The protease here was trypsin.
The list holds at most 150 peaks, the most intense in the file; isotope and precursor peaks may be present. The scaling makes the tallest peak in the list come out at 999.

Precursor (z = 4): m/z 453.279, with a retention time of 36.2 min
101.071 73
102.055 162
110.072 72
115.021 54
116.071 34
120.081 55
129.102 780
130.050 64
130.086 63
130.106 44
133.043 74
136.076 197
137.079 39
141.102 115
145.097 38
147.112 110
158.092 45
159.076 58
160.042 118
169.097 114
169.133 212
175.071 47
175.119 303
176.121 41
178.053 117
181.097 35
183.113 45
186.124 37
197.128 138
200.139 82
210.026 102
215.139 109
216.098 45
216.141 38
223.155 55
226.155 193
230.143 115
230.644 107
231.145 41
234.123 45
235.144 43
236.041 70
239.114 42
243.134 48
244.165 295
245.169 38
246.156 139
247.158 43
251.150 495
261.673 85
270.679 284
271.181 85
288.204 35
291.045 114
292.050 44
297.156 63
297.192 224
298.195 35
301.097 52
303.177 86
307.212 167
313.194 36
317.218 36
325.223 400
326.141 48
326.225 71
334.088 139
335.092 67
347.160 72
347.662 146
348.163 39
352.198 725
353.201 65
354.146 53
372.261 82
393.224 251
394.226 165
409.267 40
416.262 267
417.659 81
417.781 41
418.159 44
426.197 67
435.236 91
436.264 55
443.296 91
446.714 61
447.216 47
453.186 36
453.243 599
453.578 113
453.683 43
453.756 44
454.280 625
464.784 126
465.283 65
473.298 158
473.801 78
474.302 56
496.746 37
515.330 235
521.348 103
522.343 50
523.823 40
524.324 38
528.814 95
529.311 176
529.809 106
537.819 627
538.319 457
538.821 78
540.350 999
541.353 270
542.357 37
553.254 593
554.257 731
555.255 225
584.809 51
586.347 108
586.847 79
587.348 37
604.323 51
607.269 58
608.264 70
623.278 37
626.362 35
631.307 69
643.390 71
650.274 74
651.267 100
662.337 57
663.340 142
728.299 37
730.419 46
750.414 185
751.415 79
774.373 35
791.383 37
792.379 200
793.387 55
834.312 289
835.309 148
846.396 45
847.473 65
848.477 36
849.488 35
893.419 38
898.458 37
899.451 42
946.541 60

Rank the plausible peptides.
{"KPVPVKPAQEPVPAKPK": "99%"}

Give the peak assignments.
101.071 Q immonium; 102.055 E immonium; 129.102 y1-18; 130.086 y1-17; 130.106 y1-18 iso1; 147.112 y1; 226.155 b2; 244.165 y2; 245.169 y2 iso1; 270.679 y5^2; 271.181 y5^2 iso1; 297.156 int PAQ; 297.192 int KPA; 298.195 int KPA iso1; 307.212 b3-18; 325.223 b3; 326.225 b3 iso1; 372.261 y3; 409.267 b8^2; 426.197 int PAQE; 443.296 y4; 464.784 b9-17^2; 465.283 b9-17^2 iso1; 473.298 b9^2; 473.801 b9^2 iso1; 474.302 b9^2 iso2; 521.348 b5; 528.814 b10-18^2; 529.311 b10-17^2; 529.809 b10-17^2 iso1; 537.819 b10^2; 538.319 b10^2 iso1; 538.821 b10^2 iso2; 540.350 y5; 541.353 y5 iso1; 542.357 y5 iso2; 586.347 b11^2; 586.847 b11^2 iso1; 587.348 b11^2 iso2

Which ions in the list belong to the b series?
b2, b3, b5, b8, b9, b10 and b11.

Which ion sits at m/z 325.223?
For m/z 325.223, the assignment is b3: the first 3 residues (KPV), charge 1+.

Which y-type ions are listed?
y1, y2, y3, y4 and y5.